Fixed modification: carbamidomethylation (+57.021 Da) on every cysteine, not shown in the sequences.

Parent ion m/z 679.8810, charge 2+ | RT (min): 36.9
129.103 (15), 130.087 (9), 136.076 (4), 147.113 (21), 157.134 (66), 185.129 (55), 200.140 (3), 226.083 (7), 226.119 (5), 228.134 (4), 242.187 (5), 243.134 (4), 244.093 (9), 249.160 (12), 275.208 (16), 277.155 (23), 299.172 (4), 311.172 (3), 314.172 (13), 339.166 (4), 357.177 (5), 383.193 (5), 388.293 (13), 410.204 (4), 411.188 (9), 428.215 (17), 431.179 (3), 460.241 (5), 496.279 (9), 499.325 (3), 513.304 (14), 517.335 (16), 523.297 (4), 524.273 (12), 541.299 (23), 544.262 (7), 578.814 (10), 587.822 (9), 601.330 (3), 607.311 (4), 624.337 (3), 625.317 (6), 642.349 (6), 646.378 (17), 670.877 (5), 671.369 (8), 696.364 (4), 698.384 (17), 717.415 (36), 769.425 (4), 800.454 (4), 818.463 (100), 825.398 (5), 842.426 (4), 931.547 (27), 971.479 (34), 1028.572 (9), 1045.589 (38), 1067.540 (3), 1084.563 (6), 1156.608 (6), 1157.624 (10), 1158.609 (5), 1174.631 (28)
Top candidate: ALENLTAEELKK (0.99)
Chemical formula: C59H103N15O21
Error: +1.6 ppm
Bonds covered: 10 of 11
Protein: Apoptosis-associated speck-like protein containing a CARD (PYCARD, Q9ULZ3)
Protein positions: 11-22
Species: Homo sapiens
Interpreted peaks: y7+ (818.463); a2+ (157.134); b2+ (185.129); y9+ (1045.589); y6+ (717.415); b9+ (971.479); y10+ (1174.631); y8+ (931.547); b5+ (541.299); y1+ (147.113); y5+ (646.378); b4+ (428.215); y2+ (275.208); y4+ (517.335); y1-H2O+ (129.103); a5+ (513.304); b3+ (314.172); y3+ (388.293); b5-NH3+ (524.273); y10-H2O++ (578.814); b4-NH3+ (411.188); int. EN (244.093); y10++ (587.822); y9-NH3+ (1028.572); y1-NH3+ (130.087); precursor-NH3++ (671.369); int. EN-H2O (226.083); b6-NH3+ (625.317); b10+ (1084.563); b6+ (642.349); int. LEN (357.177); precursor-H2O++ (670.877); b8-NH3+ (825.398); int. LK (242.187); y9++ (523.297); int. LE (243.134); y7-H2O+ (800.454); int. NL (228.134); b4-H2O+ (410.204); int. LEN-H2O (339.166); b8+ (842.426); b7-NH3+ (696.364); b6-H2O+ (624.337); y4-H2O+ (499.325); int. NL-CO (200.140); int. TAEE (431.179)

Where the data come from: The sample was taken from Homo sapiens. Spectra were acquired by HCD fragmentation.